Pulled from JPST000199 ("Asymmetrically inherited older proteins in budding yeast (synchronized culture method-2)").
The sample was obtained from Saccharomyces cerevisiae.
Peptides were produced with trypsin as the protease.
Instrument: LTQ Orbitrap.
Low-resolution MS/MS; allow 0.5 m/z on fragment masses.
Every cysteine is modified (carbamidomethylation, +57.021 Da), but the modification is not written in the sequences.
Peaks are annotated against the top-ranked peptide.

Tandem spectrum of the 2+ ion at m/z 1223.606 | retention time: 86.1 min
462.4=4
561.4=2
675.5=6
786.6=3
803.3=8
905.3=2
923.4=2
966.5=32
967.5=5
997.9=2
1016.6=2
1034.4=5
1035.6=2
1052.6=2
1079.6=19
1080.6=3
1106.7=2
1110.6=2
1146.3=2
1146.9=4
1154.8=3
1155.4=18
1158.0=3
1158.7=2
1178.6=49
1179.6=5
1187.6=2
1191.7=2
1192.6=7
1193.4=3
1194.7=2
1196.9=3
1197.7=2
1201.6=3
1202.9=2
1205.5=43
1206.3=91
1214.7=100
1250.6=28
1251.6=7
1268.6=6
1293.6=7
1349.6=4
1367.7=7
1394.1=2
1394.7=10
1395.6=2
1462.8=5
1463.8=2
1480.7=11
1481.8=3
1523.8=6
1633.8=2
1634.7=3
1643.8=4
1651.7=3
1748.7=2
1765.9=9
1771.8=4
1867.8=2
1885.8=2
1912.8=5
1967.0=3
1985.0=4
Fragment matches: y5+ 561.4, y7+ 803.3, y8+ 966.5, y9+ 1079.6, y10+ 1178.6, y11+ 1293.6, y12+ 1394.7, y13+ 1523.8, y14+ 1651.7, y15+ 1765.9, y16+ 1912.8, y19++ 1106.7, y20++ 1155.4, b8+ 923.4, b9+ 1052.6, b11+ 1268.6, b12+ 1367.7, b13+ 1480.7, b14+ 1643.8, b15+ 1771.8, b16+ 1885.8, b17+ 1985.0, y14-H2O+ 1633.8, y14-NH3+ 1634.7, y15-NH3+ 1748.7, b9-H2O+ 1034.4, b11-H2O+ 1250.6, b12-H2O+ 1349.6, b13-H2O+ 1462.8, b16-H2O+ 1867.8, b17-H2O+ 1967.0, p-H2O++ 1214.7, y8+ 13C 967.5, y9+ 13C 1080.6, y10+ 13C 1179.6, y12+ 13C 1395.6, b13+ 13C 1481.8
Sequence: HPVVTFNQETDVIYQNVSAER
ID confidence: almost certain, 99%
Other possibilities: -
Elemental formula: C107H164N30O36
Monoisotopic mass: 2445.1925 Da
Intensity explained: 65%
Bonds covered: 15 of 20
Protein match: Glucose-6-phosphate 1-epimerase (YMR099C, Q03161)